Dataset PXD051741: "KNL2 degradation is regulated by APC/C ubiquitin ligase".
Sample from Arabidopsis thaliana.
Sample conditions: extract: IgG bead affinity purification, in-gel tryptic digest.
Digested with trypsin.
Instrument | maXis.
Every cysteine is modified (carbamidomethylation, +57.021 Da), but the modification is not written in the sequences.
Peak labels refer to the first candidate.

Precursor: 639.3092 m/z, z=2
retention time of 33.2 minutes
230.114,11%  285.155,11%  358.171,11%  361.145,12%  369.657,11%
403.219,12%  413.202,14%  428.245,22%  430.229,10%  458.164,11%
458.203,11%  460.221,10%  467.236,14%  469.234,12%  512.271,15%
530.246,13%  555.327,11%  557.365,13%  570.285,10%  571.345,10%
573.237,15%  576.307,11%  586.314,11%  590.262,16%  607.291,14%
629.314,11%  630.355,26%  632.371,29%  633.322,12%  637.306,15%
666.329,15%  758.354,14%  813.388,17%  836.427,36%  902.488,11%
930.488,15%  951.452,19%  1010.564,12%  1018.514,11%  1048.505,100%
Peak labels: y7 (836.427); y8 (951.452); y9 (1048.505); b2 (230.114); y3-NH3 (358.171); internal PDSL (413.202)
Possible sequences:
#1 TQPDSLFNAER: good, 90%
Elemental formula: C54H84N16O20
Theoretical neutral mass: 1276.6048 Da
Precursor mass error: -0.7 ppm
Cleavages seen: 3 of 10
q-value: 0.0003
Precursor neutral mass: 1276.604 Da
Stretches of unproven order: T1-Q2, S5-R11